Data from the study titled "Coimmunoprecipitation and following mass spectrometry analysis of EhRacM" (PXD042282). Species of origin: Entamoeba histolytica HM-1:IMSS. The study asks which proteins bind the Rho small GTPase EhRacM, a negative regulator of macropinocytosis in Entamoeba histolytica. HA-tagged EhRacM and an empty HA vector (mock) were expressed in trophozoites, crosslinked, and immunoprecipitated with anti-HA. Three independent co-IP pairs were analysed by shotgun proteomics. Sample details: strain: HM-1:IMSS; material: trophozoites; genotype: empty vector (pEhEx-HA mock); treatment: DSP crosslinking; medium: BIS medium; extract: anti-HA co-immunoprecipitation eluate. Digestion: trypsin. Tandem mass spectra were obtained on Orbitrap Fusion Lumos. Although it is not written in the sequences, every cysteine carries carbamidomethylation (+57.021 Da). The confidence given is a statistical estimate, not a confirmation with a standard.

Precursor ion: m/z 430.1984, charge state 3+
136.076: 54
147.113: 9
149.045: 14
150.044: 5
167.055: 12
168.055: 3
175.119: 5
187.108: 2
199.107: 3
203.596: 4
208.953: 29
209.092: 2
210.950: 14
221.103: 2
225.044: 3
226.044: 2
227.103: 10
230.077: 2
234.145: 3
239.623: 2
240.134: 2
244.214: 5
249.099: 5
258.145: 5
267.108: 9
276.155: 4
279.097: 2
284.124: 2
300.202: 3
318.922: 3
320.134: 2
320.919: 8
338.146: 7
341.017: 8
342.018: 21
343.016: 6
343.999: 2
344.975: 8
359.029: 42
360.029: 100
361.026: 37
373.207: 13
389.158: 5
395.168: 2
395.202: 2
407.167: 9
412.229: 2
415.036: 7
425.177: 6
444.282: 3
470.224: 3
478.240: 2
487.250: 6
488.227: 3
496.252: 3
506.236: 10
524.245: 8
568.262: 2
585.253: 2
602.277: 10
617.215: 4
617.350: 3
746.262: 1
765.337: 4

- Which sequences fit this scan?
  {"EHASVYDNPEK": "99%"}

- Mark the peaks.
  136.076 immonium Y; 373.207 y3; 602.277 y5; 506.236 b5-H2O; 147.113 y1; 267.108 b2; 407.167 b4-H2O; 524.245 b5; 338.146 b3; 425.177 b4; 487.250 y4; 249.099 b2-H2O; 258.145 y2-H2O; 276.155 y2; 765.337 y6; 470.224 y4-NH3; 496.252 a5; 585.253 y5-NH3; 320.134 b3-H2O; 395.202 internal HASV; 187.108 y3^2+

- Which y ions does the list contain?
  y1, y2, y3, y4, y5 and y6.